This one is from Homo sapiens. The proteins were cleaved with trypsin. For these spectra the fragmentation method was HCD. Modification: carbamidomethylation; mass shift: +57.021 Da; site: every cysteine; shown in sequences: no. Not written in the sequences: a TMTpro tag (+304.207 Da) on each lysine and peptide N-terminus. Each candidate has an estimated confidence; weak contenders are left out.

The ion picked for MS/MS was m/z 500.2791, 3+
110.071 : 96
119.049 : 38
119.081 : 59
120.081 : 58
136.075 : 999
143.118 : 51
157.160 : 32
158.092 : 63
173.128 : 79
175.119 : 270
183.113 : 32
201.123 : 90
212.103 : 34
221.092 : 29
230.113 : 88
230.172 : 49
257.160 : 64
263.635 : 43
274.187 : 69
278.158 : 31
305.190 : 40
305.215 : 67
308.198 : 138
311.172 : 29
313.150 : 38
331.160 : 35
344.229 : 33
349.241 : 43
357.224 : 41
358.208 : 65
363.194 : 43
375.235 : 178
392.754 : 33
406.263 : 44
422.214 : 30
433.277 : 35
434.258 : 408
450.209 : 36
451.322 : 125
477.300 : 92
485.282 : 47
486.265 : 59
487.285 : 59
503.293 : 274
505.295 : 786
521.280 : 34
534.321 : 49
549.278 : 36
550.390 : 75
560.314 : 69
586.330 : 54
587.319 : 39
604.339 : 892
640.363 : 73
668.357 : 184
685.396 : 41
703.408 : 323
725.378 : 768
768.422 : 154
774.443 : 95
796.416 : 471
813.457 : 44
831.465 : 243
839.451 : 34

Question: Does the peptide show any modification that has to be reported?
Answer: Nope.

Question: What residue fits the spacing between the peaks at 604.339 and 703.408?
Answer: They sit 99.069 apart, and that matches valine (V) (residue mass 99.068).

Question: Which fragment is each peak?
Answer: 136.08 [imm Y], 158.09 [y1-17], 173.13 [internal VT-28], 175.12 [y1], 183.11 [internal VT-18], 201.12 [internal VT], 212.10 [internal TQ-18], 221.09 [internal YG], 230.11 [internal TQ], 257.16 [y2-17], 274.19 [y2], 305.22 [tag ion], 313.15 [internal TQT-18], 331.16 [internal TQT], 357.22 [y3-18], 358.21 [y3-17], 375.24 [y3], 406.26 [a1], 434.26 [b1], 477.30 [a2], 485.28 [y4-18], 486.27 [y4-17], 487.29 [b2-18], 503.29 [y4], 505.30 [b2], 586.33 [y5-18], 587.32 [y5-17], 604.34 [y5], 640.36 [a3], 668.36 [b3], 685.40 [y6-18], 703.41 [y6], 725.38 [b4], 768.42 [a5], 774.44 [y7], 796.42 [b5], 813.46 [y8-18], 831.47 [y8]

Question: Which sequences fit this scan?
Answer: EAYGAVTQTVR (firm)

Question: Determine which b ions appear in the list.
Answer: b1, b2, b3, b4 and b5.

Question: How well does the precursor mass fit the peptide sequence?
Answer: The computed m/z is 500.2777; the error is therefore +2.8 ppm.

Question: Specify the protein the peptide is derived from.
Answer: Phosphomevalonate kinase (PMVK, Q15126), residues 120 to 130.

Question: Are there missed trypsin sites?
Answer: Missed cleavages: none.